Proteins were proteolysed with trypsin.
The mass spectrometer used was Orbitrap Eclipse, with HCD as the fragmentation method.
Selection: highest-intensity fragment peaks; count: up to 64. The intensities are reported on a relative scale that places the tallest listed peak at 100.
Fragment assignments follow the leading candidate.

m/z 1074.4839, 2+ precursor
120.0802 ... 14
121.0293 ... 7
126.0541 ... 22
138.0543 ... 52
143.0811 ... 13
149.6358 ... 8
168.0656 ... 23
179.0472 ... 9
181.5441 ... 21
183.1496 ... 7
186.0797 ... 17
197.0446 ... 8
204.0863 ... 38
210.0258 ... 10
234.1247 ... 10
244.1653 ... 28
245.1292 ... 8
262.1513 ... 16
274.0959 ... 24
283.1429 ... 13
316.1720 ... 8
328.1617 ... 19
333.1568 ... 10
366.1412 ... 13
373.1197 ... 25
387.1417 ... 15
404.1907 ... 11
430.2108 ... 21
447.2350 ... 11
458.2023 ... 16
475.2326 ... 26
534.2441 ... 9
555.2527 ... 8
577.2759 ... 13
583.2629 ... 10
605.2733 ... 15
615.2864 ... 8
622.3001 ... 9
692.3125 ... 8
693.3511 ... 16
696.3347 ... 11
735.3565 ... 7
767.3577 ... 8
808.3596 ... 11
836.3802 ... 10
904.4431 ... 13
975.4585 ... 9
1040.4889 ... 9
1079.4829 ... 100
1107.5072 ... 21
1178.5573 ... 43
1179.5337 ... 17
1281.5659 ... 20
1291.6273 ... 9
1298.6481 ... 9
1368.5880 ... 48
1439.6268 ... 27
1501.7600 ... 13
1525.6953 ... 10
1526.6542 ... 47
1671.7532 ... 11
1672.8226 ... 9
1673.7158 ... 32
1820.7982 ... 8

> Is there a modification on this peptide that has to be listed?
No, nothing to report.

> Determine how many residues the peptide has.
21 residues in total.

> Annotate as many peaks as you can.
244.17 (y2 +PK), 693.35 (y6), 1079.48 (y10), 1178.56 (y11 +V), 1281.57 (y12 +C), 1368.59 (y13 +S), 1439.63 (y14 +A), 1526.65 (y15 +S), 1673.72 (y16 +F), 1820.80 (y17 +F), 143.08 (b2 +AA), 328.16 (b4 +AN), 475.23 (b5 +F), 622.30 (b6 +F), 458.20 (b5-NH3), 605.27 (b6-NH3), 692.31 (b7-NH3), 447.24 (a5), 245.13 (int FP), 333.16 (int ANF), 404.19 (int AANF), 120.08 (Imm-F)

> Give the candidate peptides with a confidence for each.
AAANFFSASCVPCADQSSFPK
Confidence: very high

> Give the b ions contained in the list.
b2, b4, b5 and b6.

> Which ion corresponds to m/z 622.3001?
Ion: b6. m/z: 622.3001. Corresponds to the first 6 residues (AAANFF), charge 1+.

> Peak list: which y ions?
y2, y6, y10, y11, y12, y13, y14, y15, y16 and y17.

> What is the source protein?
Serotransferrin (TF, Q29443, Bos taurus), residues 167 to 187.